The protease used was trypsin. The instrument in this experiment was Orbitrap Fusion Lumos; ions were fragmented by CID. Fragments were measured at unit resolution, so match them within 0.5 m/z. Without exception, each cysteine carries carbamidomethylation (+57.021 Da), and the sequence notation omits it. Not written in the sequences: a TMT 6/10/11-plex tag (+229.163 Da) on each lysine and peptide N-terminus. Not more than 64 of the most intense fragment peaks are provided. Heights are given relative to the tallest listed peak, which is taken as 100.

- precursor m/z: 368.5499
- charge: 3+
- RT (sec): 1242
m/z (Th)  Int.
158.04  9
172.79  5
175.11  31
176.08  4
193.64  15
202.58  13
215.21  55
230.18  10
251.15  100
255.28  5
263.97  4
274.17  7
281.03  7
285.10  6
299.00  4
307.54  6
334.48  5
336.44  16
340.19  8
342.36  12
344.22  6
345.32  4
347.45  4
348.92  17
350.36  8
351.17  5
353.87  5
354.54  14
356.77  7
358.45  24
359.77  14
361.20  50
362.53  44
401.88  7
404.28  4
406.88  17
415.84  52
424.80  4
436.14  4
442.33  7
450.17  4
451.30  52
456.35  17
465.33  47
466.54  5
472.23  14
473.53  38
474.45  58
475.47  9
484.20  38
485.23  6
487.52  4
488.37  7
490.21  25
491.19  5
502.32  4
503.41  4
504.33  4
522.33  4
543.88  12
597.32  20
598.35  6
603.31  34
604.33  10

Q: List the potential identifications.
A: RDLESVR
Conf.: high
Competing matches: none

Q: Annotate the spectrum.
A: y1-NH3 at 158.04; y1 at 175.11; b1++ at 193.64; b2++ at 251.15; y2 at 274.17; y6++ at 359.77; y3 at 361.20; prec-H2O+++ at 362.53; b5-H2O++ at 406.88; b5++ at 415.84; b6-H2O++ at 456.35; b6++ at 465.33; y4 at 490.21; y4 isotope at 491.19; b3-NH3 at 597.32; b3-NH3 isotope at 598.35; y5 at 603.31; y5 isotope at 604.33